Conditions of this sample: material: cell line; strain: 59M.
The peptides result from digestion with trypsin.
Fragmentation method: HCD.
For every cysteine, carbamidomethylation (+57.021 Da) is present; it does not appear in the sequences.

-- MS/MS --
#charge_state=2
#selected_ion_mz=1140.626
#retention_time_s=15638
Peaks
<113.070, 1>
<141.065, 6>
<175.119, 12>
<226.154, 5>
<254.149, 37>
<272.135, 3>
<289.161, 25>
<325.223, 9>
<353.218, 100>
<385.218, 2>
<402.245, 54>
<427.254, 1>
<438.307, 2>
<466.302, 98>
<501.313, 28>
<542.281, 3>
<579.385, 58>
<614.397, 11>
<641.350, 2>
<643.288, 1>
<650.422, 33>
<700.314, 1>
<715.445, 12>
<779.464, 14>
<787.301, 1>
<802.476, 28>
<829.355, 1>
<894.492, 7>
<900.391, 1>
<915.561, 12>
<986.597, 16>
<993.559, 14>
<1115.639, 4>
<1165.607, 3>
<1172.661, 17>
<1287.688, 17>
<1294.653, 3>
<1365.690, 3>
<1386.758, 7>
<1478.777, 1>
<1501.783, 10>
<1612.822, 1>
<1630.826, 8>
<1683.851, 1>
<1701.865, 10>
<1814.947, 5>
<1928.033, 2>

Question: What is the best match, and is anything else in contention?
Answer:
  [Carbamyl]-PLVIIAEDVDGEALSTLVLNR, probability 99%

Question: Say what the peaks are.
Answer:
y1+ 175.119
y2+ 289.161
y3+ 402.245
y4+ 501.313
y5+ 614.397
y6+ 715.445
y7+ 802.476
y8+ 915.561
y9+ 986.597
y10+ 1115.639
y11+ 1172.661
y12+ 1287.688
y13+ 1386.758
y14+ 1501.783
y15+ 1630.826
y16+ 1701.865
y17+ 1814.947
y18+ 1928.033
b1+ 141.065
b2+ 254.149
b3+ 353.218
b4+ 466.302
b5+ 579.385
b6+ 650.422
b7+ 779.464
b8+ 894.492
b9+ 993.559
b11+ 1165.607
b12+ 1294.653
b13+ 1365.690
b14+ 1478.777
y2-NH3+ 272.135
y3-NH3+ 385.218
y15-H2O+ 1612.822
y16-H2O+ 1683.851
a1+ 113.070
a2+ 226.154
a3+ 325.223
a4+ 438.307
int(IIAE) 427.254